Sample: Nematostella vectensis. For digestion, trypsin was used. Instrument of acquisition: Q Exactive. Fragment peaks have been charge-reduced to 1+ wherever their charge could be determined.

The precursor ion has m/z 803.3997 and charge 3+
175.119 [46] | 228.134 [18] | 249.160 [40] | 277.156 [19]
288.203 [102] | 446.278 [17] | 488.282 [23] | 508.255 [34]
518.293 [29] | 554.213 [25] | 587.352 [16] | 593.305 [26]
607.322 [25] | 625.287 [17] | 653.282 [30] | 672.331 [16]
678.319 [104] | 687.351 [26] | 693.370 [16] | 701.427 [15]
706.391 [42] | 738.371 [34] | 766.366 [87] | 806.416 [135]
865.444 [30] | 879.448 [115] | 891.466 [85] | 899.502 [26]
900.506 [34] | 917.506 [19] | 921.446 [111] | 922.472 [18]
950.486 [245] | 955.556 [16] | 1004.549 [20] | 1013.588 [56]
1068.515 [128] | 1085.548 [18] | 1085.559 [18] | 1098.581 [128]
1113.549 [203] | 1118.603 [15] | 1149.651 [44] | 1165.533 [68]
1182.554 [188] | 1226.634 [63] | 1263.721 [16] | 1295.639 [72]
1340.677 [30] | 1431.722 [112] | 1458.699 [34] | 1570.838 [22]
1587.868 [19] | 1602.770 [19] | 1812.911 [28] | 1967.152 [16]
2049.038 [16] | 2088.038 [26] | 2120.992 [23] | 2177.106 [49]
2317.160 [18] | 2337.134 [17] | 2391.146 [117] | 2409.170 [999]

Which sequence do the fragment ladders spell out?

The uncharged mass of the precursor at m/z 803.3997 (3+) is 2407.177 Da.

y series (read from the C-terminus; start 19.018, water plus a proton):
y1 175.119: +156.101 = R
y2 288.203: +113.084 = L/I
y4 518.293: +230.090 = maybe E + T, or M + V; order not shown
y5 678.319: +160.026 = C(+57.02)
y6 806.416: +128.097 = K
y7 921.446: +115.030 = D
y8 1068.515: +147.069 = F
y9 1182.554: +114.039 = N
y10 1295.639: +113.085 = L/I
y11 1458.699: +163.060 = Y
y 2049.038: +590.339 = residues left unassigned
y 2177.106: +128.068 = Q
y 2337.134: +160.028 = C(+57.02)
MH+ - last y ion: 71.05 = A

The b-ion series, read from the N-terminus, with a start of 1.007 (one proton):
b 554.213: +553.206 = residues left unassigned
b 653.282: +99.069 = V
b 766.366: +113.084 = L/I
b 879.448: +113.082 = L/I
b 950.486: +71.038 = A
b 1113.549: +163.063 = Y
b 1226.634: +113.085 = L/I
b 1340.677: +114.043 = N
b 1602.770: +262.093 = maybe D + F, or M + M; order not shown
b 2120.992: +518.222 = residues left unassigned
Whole peptide (MH+, less water) minus the last b ion: 269.18 = maybe L/I + R; order not shown

From b 554.213, y 2049.038 and the neutral mass: 194.06 = H(+57.02)

Together the steps give AC(cam)QH(cam)VLLAYLNFDKC(cam)[230.090]LR, with each open stretch written as its mass. L stands for leucine or isoleucine, which have the same mass.

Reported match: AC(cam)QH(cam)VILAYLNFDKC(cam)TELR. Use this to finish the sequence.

The gap of 230.090 is TE, calculated 230.090.
Calculated mass 2407.178 Da; observed 2407.177 Da.

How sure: 85%
Fragment annotation: 175.119 y1, 228.134 internal LN, 249.160 internal YL-CO, 277.156 internal YL, 288.203 y2, 518.293 y4, 554.213 b4, 625.287 a5, 653.282 b5, 678.319 y5, 738.371 a6, 766.366 b6, 806.416 y6, 879.448 b7, 921.446 y7, 950.486 b8, 1068.515 y8, 1085.559 a9, 1113.549 b9, 1165.533 y9-NH3, 1182.554 y9, 1226.634 b10, 1295.639 y10, 1340.677 b11, 1458.699 y11, 1602.770 b13, 2049.038 y16, 2120.992 b17, 2177.106 y17, 2337.134 y18